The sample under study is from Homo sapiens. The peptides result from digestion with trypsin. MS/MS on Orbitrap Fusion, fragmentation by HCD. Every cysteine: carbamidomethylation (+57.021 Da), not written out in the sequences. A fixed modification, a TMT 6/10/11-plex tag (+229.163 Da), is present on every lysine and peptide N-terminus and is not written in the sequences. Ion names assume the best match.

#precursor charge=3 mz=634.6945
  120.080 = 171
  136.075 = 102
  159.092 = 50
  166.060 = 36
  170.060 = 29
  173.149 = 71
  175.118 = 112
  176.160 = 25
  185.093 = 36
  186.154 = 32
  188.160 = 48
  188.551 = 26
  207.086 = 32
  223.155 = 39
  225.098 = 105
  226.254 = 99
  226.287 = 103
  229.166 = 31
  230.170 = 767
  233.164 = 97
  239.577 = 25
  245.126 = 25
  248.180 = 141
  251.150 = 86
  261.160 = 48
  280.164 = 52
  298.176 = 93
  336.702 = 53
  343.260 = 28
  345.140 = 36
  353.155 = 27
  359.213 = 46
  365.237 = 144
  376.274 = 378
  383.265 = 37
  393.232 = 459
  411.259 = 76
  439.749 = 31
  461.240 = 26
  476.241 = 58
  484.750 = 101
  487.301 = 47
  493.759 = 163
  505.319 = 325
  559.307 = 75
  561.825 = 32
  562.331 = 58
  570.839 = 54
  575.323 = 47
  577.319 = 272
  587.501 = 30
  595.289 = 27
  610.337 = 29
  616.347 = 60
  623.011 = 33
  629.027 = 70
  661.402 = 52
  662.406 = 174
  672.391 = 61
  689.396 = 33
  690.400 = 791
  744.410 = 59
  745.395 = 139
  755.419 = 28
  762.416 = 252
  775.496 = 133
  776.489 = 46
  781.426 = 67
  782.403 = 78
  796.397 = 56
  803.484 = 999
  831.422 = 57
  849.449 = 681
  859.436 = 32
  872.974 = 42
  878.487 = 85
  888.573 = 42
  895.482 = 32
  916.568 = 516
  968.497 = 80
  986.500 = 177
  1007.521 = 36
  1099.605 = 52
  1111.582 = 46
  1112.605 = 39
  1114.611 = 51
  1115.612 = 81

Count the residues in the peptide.
The peptide is 12 residues long.

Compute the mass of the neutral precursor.
(m/z − 1.00728) × 3 = 1901.062 Da.

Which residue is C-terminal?
Lysine, i.e. K.

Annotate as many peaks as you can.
[(376.274, "y1"), (505.319, "y2"), (762.416, "y4"), (849.449, "y5"), (986.500, "y6"), (493.759, "y6^2+"), (1099.605, "y7"), (755.419, "y11^2+"), (393.232, "b1"), (577.319, "b3"), (690.400, "b4"), (803.484, "b5"), (916.568, "b6"), (570.839, "b8^2+"), (487.301, "y2-H2O"), (616.347, "y3-H2O"), (744.410, "y4-H2O"), (745.395, "y4-NH3"), (968.497, "y6-H2O"), (484.750, "y6-H2O^2+"), (559.307, "b3-H2O"), (672.391, "b4-H2O"), (561.825, "b8-H2O^2+"), (365.237, "a1"), (662.406, "a4"), (888.573, "a6"), (629.027, "p-NH3^3+"), (185.093, "int(PS)"), (207.086, "int(HS-H2O)"), (223.155, "int(LH-CO)"), (225.098, "int(HS)"), (251.150, "int(LH)"), (280.164, "int(PSL-H2O)"), (298.176, "int(PSL)"), (345.140, "int(SQE)"), (353.155, "int(HSQ)"), (411.259, "int(PSLL)"), (661.402, "int(PSLLLH)"), (136.075, "imm(Y)"), (230.170, "cleaved tag")]

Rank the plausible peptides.
YPSLLLHSQEEK
How sure: 0.99

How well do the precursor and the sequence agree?
The calculated m/z equals 634.6961; accordingly, the error equals -2.5 ppm.

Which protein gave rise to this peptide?
Ankyrin repeat and KH domain-containing protein 1 (ANKHD1, Q8IWZ3), residues 1625 to 1636.

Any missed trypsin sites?
No, none.

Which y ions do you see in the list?
y1, y2, y4, y5, y6, y7 and y11.